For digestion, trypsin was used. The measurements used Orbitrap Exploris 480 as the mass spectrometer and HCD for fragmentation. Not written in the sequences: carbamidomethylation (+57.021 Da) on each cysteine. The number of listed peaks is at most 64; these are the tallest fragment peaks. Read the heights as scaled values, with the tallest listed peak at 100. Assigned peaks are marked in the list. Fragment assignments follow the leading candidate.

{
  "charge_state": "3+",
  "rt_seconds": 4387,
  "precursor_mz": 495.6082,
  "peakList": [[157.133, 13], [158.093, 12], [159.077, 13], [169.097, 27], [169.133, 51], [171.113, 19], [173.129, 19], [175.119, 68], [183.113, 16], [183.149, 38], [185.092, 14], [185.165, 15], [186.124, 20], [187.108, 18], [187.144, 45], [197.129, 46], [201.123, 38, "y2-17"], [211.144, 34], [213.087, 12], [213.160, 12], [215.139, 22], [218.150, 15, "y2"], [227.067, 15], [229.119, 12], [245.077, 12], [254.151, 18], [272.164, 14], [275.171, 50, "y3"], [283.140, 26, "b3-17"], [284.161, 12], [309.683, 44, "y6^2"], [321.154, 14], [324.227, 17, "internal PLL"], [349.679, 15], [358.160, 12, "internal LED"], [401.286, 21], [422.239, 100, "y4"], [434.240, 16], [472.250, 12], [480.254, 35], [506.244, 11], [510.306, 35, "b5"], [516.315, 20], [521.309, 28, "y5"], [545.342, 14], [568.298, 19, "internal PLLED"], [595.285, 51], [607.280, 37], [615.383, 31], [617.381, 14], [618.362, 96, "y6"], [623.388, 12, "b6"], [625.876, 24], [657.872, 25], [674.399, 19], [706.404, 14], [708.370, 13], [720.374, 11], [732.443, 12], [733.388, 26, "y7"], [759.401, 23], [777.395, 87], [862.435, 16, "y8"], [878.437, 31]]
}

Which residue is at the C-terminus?
That is lysine (K).

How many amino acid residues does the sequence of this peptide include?
Length: 14 residues.

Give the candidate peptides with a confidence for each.
* NGKPLLEDPVFGAK (confidence 99%)

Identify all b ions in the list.
b5 and b6.

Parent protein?
Acyl-CoA dehydrogenase (Rmet_0944, Q1LPU6), residues 273 to 286.

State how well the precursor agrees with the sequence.
Theoretical m/z 495.6084; mass error -0.5 ppm.

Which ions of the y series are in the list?
y2, y3, y4, y5, y6, y7 and y8.